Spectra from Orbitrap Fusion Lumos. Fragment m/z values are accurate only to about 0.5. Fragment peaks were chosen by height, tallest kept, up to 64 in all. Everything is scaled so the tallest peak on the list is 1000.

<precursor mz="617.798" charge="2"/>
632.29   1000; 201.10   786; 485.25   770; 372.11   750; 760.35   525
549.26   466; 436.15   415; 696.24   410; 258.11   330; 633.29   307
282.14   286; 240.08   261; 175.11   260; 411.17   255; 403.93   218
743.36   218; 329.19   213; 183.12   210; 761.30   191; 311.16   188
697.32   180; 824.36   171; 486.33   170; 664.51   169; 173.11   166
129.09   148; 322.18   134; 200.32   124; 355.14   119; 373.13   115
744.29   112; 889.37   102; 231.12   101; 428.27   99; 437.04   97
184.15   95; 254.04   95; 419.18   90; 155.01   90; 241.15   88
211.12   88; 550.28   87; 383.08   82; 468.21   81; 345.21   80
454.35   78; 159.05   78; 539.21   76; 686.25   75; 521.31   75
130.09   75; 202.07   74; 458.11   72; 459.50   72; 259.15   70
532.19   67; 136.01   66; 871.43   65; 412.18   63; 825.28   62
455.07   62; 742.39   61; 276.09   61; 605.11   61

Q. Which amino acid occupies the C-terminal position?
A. The residue is arginine (R).

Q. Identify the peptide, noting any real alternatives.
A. (-nh3)-QVAEQFLNM(ox)R, confident, 99%

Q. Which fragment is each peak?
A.
m/z 549.26: y4
m/z 436.15: y3
m/z 696.24: y5
m/z 282.14: b3
m/z 175.11: y1
m/z 411.17: b4
m/z 183.12: a2
m/z 697.32: y5 iso1
m/z 824.36: y6
m/z 322.18: y2
m/z 437.04: y3 iso1
m/z 254.04: a3
m/z 419.18: y3-17
m/z 211.12: b2
m/z 550.28: y4 iso1
m/z 383.08: a4
m/z 539.21: b5
m/z 686.25: b6
m/z 521.31: b5-18
m/z 532.19: y4-17
m/z 412.18: b4 iso1
m/z 825.28: y6 iso1

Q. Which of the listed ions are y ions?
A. y1, y2, y3, y4, y5 and y6.